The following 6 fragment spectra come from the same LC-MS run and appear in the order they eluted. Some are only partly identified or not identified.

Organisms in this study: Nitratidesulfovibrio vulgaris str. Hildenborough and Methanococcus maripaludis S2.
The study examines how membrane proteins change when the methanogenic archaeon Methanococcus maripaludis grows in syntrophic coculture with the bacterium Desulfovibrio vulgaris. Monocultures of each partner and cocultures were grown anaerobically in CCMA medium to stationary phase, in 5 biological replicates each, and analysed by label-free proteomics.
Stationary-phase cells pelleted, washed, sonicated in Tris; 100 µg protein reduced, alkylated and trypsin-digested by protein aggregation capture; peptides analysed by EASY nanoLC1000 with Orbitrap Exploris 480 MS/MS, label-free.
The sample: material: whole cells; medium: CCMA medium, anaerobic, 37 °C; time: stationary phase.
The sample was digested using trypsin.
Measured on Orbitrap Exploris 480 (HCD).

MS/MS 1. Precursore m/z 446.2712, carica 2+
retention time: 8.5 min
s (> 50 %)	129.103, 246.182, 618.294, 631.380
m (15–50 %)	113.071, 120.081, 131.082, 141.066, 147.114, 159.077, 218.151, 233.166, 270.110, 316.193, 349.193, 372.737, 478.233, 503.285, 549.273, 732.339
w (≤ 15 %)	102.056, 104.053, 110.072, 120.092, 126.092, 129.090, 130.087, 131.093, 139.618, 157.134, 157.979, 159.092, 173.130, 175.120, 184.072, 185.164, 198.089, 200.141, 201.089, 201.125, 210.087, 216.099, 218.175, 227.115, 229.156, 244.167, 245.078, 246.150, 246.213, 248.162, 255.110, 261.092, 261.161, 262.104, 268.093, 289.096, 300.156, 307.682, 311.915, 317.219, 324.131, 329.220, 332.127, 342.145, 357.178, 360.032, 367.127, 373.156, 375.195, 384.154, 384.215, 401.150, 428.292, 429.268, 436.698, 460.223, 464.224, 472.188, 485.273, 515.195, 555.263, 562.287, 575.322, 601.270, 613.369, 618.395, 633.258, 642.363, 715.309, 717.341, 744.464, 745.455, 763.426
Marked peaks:
147.114  y1 +K
317.219  y2 +K(ac)
503.285  y4 +GE
631.380  y5 +K
316.193  y5^2
744.464  y6 +L
372.737  y6^2
261.161  b2 +FL
575.322  b5 +KGE
129.103  y1-H2O
130.087  y1-NH3
485.273  y4-H2O
613.369  y5-H2O
307.682  y5-NH3^2
233.166  a2
357.178  int. GEK(ac)
102.056  immonium E
120.081  immonium F
126.092  immonium K(ac)-NH3
Candidate: FLKGEK(ac)K [fair]

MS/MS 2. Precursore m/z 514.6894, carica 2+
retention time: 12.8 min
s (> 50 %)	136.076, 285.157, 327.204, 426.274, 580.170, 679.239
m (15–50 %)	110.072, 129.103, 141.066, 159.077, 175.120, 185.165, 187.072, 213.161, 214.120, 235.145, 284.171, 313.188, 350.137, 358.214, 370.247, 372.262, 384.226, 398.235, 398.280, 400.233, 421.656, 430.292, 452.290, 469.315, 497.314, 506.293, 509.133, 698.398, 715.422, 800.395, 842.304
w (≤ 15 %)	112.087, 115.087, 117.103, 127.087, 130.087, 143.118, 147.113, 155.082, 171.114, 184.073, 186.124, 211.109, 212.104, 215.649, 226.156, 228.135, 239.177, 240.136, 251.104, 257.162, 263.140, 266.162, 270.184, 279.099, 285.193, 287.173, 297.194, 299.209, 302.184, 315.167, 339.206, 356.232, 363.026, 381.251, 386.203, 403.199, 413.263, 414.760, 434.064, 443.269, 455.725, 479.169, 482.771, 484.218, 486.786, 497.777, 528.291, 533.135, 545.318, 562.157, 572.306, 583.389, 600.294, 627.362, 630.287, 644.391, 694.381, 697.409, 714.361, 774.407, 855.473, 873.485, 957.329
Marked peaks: none
Candidate: unidentified

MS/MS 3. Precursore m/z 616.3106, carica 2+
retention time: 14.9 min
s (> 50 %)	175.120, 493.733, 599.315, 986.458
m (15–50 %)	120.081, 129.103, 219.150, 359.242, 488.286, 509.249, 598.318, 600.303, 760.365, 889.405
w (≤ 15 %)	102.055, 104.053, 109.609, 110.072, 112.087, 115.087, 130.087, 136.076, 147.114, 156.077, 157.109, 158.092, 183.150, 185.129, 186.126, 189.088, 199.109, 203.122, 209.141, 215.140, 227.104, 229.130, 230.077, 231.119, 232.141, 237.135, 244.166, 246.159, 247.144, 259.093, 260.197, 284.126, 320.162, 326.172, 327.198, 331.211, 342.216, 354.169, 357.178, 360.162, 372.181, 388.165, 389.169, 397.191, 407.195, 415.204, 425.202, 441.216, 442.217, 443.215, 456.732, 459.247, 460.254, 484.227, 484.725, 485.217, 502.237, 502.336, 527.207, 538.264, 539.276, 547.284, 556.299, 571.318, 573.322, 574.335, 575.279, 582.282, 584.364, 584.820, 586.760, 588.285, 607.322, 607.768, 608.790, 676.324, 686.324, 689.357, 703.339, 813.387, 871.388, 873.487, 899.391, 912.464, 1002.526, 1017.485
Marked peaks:
175.120  y1 +R
232.141  y2 +G
547.284  y5 +LSD
676.324  y6 +E
813.387  y7 +H
407.195  y7^2
912.464  y8 +V
456.732  y8^2
538.264  y9^2 +Y
320.162  b3 +GVY
157.109  y1-H2O
158.092  y1-NH3
129.103  a2
102.055  immonium E
110.072  immonium H
112.087  immonium R-NH3
136.076  immonium Y
Candidate: GVYVHELSDGR [fair]

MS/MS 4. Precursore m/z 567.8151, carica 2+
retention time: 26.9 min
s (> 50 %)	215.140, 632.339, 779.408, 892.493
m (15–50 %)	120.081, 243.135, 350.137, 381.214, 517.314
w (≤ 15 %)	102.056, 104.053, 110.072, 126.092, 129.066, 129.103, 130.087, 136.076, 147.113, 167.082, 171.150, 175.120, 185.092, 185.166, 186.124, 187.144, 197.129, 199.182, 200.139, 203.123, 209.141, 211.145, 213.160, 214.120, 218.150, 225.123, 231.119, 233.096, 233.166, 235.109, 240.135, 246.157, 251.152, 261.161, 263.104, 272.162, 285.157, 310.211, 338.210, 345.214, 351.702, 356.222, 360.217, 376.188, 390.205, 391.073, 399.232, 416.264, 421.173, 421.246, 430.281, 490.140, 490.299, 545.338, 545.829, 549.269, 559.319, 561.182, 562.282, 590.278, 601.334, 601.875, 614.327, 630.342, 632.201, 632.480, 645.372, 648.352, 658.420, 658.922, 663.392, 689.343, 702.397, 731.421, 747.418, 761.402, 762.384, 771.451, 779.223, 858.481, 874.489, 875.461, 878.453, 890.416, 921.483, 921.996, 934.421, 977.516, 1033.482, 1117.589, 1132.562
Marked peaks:
175.120  y1 +R
246.157  y2 +A
416.264  y3 +K(ac)
517.314  y4 +T
632.339  y5 +D
779.408  y6 +F
390.205  y6^2
892.493  y7 +L
243.135  b2 +EI
356.222  b3 +L
614.327  y5-H2O
761.402  y6-H2O
762.384  y6-NH3
874.489  y7-H2O
875.461  y7-NH3
225.123  b2-H2O
338.210  b3-H2O
102.056  a1
215.140  a2
233.166  int. LF-CO
235.109  int. FD-CO
261.161  int. LF
263.104  int. FD
272.162  int. TK(ac)
376.188  int. LFD
120.081  immonium F
126.092  immonium K(ac)-NH3
Candidate: EILFDTK(ac)AR [firm]
Mods: acetylation on K7
Precursor mass error: +6.7 ppm
Matched intensity: 61%
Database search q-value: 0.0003

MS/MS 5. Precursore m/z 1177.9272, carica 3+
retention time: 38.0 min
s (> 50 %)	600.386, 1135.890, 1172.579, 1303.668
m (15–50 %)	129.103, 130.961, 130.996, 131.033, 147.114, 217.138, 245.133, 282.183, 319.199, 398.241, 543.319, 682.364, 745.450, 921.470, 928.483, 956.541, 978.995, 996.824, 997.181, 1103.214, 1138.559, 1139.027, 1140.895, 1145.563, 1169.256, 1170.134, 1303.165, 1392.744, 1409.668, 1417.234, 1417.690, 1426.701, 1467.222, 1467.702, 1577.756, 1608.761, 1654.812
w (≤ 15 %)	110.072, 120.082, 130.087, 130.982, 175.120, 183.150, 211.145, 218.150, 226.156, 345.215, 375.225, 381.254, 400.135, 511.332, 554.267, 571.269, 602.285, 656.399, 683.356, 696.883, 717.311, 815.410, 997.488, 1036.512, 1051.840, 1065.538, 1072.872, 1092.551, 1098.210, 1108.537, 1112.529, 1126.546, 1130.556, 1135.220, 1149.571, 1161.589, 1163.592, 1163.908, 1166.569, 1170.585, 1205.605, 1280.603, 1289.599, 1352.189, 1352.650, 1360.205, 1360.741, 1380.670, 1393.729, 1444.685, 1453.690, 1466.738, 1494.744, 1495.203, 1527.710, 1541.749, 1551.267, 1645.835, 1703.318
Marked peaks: none
Candidate: none found

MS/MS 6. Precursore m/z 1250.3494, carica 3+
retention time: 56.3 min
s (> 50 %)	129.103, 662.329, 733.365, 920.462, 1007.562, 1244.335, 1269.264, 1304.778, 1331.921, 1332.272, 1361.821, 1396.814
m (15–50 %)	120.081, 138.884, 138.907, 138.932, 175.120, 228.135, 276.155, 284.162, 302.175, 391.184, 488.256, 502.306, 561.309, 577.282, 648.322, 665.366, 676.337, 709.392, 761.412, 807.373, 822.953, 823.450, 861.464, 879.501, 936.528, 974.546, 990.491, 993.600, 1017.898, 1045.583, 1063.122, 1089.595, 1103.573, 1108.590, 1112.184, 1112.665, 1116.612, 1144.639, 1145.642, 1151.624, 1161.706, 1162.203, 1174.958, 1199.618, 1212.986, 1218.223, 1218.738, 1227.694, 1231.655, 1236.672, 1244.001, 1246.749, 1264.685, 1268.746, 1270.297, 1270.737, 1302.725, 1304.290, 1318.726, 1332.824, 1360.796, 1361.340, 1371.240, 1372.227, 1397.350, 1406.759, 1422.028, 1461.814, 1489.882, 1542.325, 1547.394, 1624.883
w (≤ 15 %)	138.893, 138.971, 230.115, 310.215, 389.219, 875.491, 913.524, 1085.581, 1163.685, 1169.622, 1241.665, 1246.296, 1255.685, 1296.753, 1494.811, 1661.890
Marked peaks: none
Candidate: no confident match